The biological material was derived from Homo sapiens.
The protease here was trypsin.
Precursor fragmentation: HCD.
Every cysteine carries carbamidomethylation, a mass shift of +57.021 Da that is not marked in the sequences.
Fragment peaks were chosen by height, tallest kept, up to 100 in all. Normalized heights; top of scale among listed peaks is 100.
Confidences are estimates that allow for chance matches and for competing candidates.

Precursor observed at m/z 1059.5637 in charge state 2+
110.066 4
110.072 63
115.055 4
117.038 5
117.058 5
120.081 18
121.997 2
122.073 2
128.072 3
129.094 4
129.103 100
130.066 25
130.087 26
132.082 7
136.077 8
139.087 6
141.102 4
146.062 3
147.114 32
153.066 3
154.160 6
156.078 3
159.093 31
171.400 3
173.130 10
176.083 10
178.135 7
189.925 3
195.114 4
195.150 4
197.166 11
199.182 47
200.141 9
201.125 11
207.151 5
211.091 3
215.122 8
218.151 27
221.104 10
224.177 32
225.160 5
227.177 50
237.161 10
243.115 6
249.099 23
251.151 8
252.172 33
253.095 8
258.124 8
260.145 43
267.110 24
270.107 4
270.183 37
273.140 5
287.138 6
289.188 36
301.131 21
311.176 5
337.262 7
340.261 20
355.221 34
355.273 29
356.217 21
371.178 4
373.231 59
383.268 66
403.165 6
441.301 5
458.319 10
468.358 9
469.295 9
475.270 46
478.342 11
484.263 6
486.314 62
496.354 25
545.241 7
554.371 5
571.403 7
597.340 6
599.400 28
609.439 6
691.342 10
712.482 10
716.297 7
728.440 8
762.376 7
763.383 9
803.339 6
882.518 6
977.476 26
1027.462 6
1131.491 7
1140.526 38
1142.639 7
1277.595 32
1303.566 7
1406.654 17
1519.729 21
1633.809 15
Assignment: MKLIILEHYSQASEWAAK, probability 99%
Mods: none
Monoisotopic mass: 2117.0979 Da
Cleavages seen: 14 of 17
Protein: Glucosamine-6-phosphate deaminase 1 (GNPDA1, P46926)
Taxon: Homo sapiens
Measured neutral mass: 2117.113 Da
Residues whose order the peaks leave open: M1-K2, S10-Q11, S13-E14
Fragment matches: 147.114 is y1+ | 218.151 is y2+ | 289.188 is y3+ | 475.270 is y4+ | 691.342 is y6+ | 762.376 is y7+ | 977.476 is y9+ | 1140.526 is y10+ | 1277.595 is y11+ | 1406.654 is y12+ | 1519.729 is y13+ | 260.145 is b2+ | 373.231 is b3+ | 486.314 is b4+ | 599.400 is b5+ | 712.482 is b6+ | 129.103 is y1-H2O+ | 130.087 is y1-NH3+ | 200.141 is y2-H2O+ | 201.125 is y2-NH3+ | 243.115 is b2-NH3+ | 355.221 is b3-H2O+ | 458.319 is a4+ | 571.403 is a5+ | 199.182 is LI-CO internal | 227.177 is LI internal | 249.099 is EH-H2O internal | 258.124 is WA internal | 267.110 is EH internal | 287.138 is SQA internal | 301.131 is HY internal | 340.261 is LII internal | 355.273 is KLI internal | 403.165 is SEW internal | 468.358 is KLII internal | 110.072 is immonium H | 136.077 is immonium Y | 159.093 is immonium W